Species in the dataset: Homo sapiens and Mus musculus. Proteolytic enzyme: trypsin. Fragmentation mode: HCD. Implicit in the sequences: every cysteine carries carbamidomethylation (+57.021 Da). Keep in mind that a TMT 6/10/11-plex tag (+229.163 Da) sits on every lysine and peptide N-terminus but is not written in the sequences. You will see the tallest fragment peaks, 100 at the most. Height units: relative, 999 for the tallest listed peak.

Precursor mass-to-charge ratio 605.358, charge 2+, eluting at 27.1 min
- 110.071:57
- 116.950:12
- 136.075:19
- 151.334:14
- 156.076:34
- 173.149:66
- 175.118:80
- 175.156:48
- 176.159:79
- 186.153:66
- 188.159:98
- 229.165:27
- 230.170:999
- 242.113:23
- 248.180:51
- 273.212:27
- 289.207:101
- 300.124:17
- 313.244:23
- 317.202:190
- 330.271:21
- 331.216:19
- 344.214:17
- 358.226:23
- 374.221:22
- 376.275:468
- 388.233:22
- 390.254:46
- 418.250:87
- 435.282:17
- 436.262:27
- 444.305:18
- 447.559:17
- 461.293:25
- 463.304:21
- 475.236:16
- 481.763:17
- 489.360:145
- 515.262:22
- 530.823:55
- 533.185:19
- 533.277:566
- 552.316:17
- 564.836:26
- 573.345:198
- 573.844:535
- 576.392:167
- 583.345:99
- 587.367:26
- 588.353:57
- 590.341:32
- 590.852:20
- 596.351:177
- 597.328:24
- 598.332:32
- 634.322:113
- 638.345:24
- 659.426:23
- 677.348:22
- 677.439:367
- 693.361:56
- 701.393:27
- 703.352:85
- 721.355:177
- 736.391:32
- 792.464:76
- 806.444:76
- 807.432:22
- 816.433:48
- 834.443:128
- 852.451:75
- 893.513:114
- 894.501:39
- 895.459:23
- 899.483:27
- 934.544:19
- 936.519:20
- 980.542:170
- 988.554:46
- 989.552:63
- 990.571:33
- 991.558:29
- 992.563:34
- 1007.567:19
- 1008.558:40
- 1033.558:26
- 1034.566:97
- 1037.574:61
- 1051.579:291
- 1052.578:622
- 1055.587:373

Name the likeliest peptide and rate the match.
{"STDTSLK": "99%"}

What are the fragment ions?
230.17 = cleaved tag, 289.21 = a1, 317.20 = b1, 376.28 = y1, 390.25 = a2, 418.25 = b2, 489.36 = y2, 515.26 = b3-H2O, 533.28 = b3, 576.39 = y3, 596.35 = precursor-H2O²⁺, 634.32 = b4, 659.43 = y4-H2O, 677.44 = y4, 693.36 = a5, 703.35 = b5-H2O, 721.36 = b5, 792.46 = y5, 806.44 = a6, 816.43 = b6-H2O, 834.44 = b6, 893.51 = y6